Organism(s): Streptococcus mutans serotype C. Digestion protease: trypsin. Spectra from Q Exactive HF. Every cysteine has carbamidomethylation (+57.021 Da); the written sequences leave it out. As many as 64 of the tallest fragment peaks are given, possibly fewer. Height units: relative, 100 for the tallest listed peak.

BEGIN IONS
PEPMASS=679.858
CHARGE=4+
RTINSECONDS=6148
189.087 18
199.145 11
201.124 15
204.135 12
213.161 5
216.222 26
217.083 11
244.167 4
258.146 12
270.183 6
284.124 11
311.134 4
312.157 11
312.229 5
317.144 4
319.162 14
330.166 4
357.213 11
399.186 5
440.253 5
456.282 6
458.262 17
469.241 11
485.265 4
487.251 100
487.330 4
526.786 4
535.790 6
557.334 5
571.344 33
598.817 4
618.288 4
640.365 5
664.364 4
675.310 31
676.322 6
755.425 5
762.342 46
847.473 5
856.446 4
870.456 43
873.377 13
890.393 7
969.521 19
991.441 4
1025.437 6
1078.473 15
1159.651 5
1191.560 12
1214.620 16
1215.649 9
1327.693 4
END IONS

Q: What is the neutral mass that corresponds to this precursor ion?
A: The calculation (m/z − 1.00728) × 4 returns 2715.403 Da.

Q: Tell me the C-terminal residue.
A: K, lysine.

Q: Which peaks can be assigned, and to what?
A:
y2 +GK	204.135
y3 +D	319.162
y5 +PA	487.251
y6 +M	618.288
y7 +G	675.310
y8 +S	762.342
y9 +Q	890.393
y10 +T	991.441
y11 +S	1078.473
y12 +L	1191.560
b2 +DT	217.083
b3 +L	330.166
b4 +K	458.262
b5 +I	571.344
b7 +PS	755.425
b8 +D	870.456
b9 +V	969.521
b9²⁺	485.265
b10²⁺ +T	535.790
b12 +SG	1214.620
b13 +I	1327.693
b13²⁺	664.364
y5-H2O	469.241
y9-NH3	873.377
b3-H2O	312.157
b4-H2O	440.253
b10-H2O²⁺	526.786
b12-H2O²⁺	598.817
a2	189.087
VV internal	199.145
VT internal	201.124
IV internal	213.161
SGI internal	258.146
GIV internal	270.183
PAD internal	284.124
IVV internal	312.229
STQ internal	317.144
SGIV internal	357.213
PSDV internal	399.186

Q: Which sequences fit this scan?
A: DTLKIPSDVTSGIVVLSTQSGMPADGK [0.99]

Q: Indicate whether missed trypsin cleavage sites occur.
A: 1, namely after K4.

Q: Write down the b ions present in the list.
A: b2, b3, b4, b5, b7, b8, b9, b10, b12 and b13.